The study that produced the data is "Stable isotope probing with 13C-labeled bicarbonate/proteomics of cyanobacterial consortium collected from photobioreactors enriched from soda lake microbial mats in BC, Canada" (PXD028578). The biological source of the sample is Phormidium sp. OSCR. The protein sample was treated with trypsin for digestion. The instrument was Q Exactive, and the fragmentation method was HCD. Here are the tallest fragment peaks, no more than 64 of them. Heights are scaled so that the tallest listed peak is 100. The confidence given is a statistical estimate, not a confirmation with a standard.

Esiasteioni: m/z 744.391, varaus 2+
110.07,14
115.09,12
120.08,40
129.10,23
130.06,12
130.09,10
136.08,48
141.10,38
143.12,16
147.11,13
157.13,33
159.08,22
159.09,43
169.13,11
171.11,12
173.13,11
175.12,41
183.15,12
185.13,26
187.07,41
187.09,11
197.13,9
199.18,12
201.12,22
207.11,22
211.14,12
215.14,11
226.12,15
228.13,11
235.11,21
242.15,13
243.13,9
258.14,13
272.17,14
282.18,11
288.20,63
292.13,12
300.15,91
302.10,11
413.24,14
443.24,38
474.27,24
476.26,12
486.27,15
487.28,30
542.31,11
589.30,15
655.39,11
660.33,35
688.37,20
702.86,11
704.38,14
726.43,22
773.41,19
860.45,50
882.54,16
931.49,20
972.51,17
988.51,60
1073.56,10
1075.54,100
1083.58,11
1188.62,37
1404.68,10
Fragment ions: 175.12 y1 +R, 288.20 y2 +L, 474.27 y4 +AD, 589.30 y5 +D, 660.33 y6 +A, 773.41 y7 +L, 860.45 y8 +S, 931.49 y9 +A, 988.51 y10 +G, 1075.54 y11 +S, 1188.62 y12 +L, 187.07 b2 +DA, 300.15 b3 +I, 413.24 b4 +L, 159.08 a2, 157.13 int AI-CO, 173.13 int LS-CO, 185.13 int AI, 201.12 int LS, 258.14 int LSG, 302.10 int DAD
Top hit: DAILSGASLADADLR, very strong
Formula: C62H106N18O24 | Theoretical neutral mass: 1486.7627 Da | Share of listed intensity explained: 50% | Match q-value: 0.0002